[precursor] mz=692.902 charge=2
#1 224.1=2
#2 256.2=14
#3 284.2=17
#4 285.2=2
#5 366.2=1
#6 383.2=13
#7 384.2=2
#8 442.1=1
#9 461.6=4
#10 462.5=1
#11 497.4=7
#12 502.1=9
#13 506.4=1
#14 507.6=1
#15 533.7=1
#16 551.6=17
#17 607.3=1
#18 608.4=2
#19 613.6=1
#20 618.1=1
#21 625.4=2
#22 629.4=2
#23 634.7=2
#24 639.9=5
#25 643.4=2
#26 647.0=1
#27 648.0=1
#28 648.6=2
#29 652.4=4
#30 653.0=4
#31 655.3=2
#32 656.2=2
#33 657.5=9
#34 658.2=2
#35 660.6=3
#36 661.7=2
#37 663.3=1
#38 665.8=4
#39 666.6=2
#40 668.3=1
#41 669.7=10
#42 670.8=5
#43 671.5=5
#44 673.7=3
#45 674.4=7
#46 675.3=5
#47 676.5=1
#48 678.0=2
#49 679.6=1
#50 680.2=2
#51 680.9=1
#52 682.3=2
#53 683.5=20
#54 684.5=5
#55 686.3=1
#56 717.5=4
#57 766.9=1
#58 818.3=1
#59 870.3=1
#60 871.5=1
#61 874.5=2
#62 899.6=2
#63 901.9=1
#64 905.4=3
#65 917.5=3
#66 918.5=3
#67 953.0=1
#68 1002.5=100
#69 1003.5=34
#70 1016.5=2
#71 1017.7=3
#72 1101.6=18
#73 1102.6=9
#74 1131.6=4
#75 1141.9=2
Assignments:
y9	1002.5
y9 isotope	1003.5
y10	1101.6
b2	284.2
y10^2+	551.6
a2	256.2
b3	383.2
y9^2+	502.1
y10 isotope	1102.6
y4	497.4
y6	717.5
y8	905.4
b3 isotope	384.2
Possible peptides:
1. (cam)-ILVPSTGYPRPK [0.55]
2. other [0.45]
Measured neutral mass: 1383.789 Da

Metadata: Derived from Mus musculus. For digestion, trypsin was used. Acquisition: CID on LTQ Orbitrap Discovery. Expect fragment mass errors of up to 0.5 m/z.